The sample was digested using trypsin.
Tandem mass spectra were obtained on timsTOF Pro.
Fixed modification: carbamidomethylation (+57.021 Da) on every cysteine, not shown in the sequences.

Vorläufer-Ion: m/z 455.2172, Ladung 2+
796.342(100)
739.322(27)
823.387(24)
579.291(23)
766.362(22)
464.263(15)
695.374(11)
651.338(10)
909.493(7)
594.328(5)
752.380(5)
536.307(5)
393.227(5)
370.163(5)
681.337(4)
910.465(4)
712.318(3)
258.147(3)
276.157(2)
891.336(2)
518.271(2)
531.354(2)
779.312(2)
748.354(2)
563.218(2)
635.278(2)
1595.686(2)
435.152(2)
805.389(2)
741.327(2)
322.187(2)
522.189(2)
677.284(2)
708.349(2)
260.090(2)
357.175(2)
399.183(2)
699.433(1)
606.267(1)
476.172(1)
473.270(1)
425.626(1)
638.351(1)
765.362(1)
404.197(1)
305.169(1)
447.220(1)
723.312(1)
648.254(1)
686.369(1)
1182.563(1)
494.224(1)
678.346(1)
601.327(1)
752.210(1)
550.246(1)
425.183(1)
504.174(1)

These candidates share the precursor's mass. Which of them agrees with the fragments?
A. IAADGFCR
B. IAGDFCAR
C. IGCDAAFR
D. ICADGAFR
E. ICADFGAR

The answer is C, IGCDAAFR. Counting the matched b and y ions gives 1 for A, 2 for B, 7 for C, 3 for D and 1 for E.

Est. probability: 99%
Assignments:
- y2, 322.19
- y6^2, 370.16
- y3, 393.23
- y4, 464.26
- y5, 579.29
- y6, 739.32
- y7-NH3, 779.31
- y7, 796.34
Likely also present: SGDDFIEK, charge 2, m/z 455.71; its peaks: b3 260.09, y2 276.16, y4 536.31, y5 651.34, y6 766.36, y7 823.39